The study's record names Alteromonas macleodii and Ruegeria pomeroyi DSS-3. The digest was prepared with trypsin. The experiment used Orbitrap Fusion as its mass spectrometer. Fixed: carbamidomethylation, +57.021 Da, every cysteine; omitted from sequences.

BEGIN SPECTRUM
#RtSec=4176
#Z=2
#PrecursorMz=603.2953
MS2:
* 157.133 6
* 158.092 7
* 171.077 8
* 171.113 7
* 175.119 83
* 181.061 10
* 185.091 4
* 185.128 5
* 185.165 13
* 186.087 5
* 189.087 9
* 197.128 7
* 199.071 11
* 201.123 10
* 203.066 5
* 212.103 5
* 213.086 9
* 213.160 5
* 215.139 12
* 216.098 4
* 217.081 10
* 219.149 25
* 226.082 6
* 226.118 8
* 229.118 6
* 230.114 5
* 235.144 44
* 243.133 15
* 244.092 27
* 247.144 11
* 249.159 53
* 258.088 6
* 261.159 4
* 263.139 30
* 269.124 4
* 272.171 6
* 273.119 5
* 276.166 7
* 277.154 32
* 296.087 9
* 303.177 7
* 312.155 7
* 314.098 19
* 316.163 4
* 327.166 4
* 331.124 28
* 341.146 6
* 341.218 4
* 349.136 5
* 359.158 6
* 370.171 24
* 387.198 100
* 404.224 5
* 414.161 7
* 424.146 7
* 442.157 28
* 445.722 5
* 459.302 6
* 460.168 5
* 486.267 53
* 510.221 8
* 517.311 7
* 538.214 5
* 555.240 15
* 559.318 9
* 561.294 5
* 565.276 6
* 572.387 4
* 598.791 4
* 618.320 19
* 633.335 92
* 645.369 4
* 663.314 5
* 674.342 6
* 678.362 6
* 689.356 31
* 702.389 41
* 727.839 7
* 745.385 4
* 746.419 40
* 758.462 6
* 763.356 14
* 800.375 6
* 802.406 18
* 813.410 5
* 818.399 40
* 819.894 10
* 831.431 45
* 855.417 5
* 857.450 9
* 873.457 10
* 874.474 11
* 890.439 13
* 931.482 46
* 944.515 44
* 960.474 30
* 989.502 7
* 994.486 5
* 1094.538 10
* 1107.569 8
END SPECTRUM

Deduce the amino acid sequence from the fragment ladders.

The precursor, m/z 603.2953 with charge state 2+, has neutral mass 1204.576 Da.

y ions, from the C-terminus, starting at water plus a proton (19.018):
y1 175.119: +156.101 = R
y3 387.198: +212.079 = maybe D + P; order not shown
y4 486.267: +99.069 = V
y5 633.335: +147.068 = F
y6 746.419: +113.084 = L/I
y7 874.474: +128.055 = Q
y8 989.502: +115.028 = D
How far from the last y ion to MH+? 216.08 = maybe D + T, or E + S; order not shown

Reading from the N-terminal end, the b series starts at a proton (1.007):
b2 217.081: +216.074 = maybe D + T, or E + S; order not shown
b4 460.168: +243.087 = maybe D + Q, or E + N, or G + W; order not shown

Putting the steps together: (216.074 Da)DQLFV(212.079 Da)R. This is not a full sequence. L stands for leucine or isoleucine, which have the same mass.

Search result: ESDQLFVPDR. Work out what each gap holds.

216.074 = ES (calculated 216.075)
212.079 = PD (calculated 212.080)
The peptide's calculated mass is 1204.572 Da.

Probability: 99%
Marked peaks: 158.092 (y1-17), 175.119 (y1), 189.087 (a2), 199.071 (b2-18), 217.081 (b2), 273.119 (y2-17), 312.155 (VPD internal), 314.098 (b3-18), 331.124 (SDQ internal), 370.171 (y3-17), 387.198 (y3), 442.157 (b4-18), 460.168 (b4), 486.267 (y4), 555.240 (b5-18), 633.335 (y5), 746.419 (y6), 857.450 (y7-17), 874.474 (y7), 989.502 (y8)